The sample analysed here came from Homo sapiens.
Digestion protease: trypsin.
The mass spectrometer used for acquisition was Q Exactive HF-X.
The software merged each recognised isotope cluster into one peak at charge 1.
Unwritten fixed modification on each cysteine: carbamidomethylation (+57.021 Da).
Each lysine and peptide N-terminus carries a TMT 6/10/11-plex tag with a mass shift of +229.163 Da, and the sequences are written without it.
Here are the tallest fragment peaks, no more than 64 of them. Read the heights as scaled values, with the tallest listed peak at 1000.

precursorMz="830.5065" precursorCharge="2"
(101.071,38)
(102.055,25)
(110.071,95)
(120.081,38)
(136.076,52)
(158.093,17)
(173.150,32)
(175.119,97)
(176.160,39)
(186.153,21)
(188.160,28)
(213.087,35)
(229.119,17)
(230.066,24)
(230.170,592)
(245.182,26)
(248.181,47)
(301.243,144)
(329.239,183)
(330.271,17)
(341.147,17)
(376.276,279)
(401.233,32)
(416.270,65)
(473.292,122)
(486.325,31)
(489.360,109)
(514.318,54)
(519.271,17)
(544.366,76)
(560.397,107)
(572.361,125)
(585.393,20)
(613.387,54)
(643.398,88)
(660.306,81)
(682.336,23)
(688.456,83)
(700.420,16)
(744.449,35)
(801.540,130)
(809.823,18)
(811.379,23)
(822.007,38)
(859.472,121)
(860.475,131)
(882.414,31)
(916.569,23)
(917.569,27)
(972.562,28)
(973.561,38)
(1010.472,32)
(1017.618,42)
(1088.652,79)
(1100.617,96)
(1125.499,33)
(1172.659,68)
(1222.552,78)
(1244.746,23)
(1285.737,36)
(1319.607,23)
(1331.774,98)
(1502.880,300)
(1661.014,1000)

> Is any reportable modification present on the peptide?
No, none.

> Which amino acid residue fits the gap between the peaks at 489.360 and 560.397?
Here the gap is 71.037, a match for alanine (A) with its residue mass of 71.037.

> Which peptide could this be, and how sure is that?
VSGVATDIQALK
Confidence in the match: 99%
Other candidates: none found

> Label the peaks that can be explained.
376.276 is y1; 489.360 is y2; 560.397 is y3; 688.456 is y4; 801.540 is y5; 916.569 is y6; 1017.618 is y7; 1088.652 is y8; 1244.746 is y10; 1331.774 is y11; 329.239 is b1; 416.270 is b2; 473.292 is b3; 572.361 is b4; 643.398 is b5; 744.449 is b6; 859.472 is b7; 972.562 is b8; 1100.617 is b9; 301.243 is a1; 544.366 is a4; 101.071 is imm Q; 230.170 is intact tag; 860.475 is b7 isotope

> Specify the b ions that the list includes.
b1, b2, b3, b4, b5, b6, b7, b8 and b9.

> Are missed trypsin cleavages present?
Zero.

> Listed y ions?
y1, y2, y3, y4, y5, y6, y7, y8, y10 and y11.

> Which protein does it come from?
Breakpoint cluster region protein (BCR, P11274), residues 1091 to 1102.